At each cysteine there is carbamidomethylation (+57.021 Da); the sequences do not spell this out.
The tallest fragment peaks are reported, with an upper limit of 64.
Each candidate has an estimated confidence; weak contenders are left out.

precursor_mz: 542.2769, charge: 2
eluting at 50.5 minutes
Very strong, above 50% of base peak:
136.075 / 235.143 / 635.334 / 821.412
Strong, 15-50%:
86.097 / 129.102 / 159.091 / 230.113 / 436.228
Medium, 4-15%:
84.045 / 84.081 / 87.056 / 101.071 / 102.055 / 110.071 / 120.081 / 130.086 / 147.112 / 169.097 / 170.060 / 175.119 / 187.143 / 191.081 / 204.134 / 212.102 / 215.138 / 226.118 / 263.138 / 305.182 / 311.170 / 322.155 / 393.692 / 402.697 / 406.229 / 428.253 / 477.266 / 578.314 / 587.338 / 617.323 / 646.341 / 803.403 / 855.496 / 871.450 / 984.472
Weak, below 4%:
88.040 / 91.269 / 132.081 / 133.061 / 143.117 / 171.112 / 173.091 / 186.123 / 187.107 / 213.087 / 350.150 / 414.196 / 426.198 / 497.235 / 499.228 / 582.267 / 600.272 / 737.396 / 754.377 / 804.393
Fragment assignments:
- 147.112: y1 +K
- 204.134: y2 +G
- 305.182: y3 +T
- 406.229: y4 +T
- 477.266: y5 +A
- 578.314: y6 +T
- 635.334: y7 +G
- 821.412: y8 +W
- 984.472: y9 +Y
- 263.138: b2 +VY
- 129.102: y1-H2O
- 130.086: y1-NH3
- 186.123: y2-H2O
- 187.107: y2-NH3
- 617.323: y7-H2O
- 803.403: y8-H2O
- 804.393: y8-NH3
- 402.697: y8-NH3++
- 235.143: a2
- 173.091: int TA
- 212.102: int GTA-H2O
- 230.113: int GTA
- 322.155: int YW-CO
- 350.150: int YW
- 84.081: imm K-NH3
- 136.075: imm Y
- 159.091: imm W
Likeliest peptide: VYWGTATTGK
Confidence: 99%
Share of listed intensity explained: 72% | Bonds covered: 9 of 9 | Protein: Tyrosine--tRNA ligase, cytoplasmic (Yars1, Q91WQ3) | Residues: 38-47 | Organism: Mus musculus | Measured neutral mass: 1082.539 Da

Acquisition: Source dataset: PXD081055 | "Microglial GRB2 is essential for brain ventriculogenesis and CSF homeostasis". The material is from Mus musculus. Experimental condition: material: whole brain; genotype: wild type (Grb2 fl/fl control). The digest was prepared with trypsin. Instrument = Q Exactive Plus; fragmentation = HCD.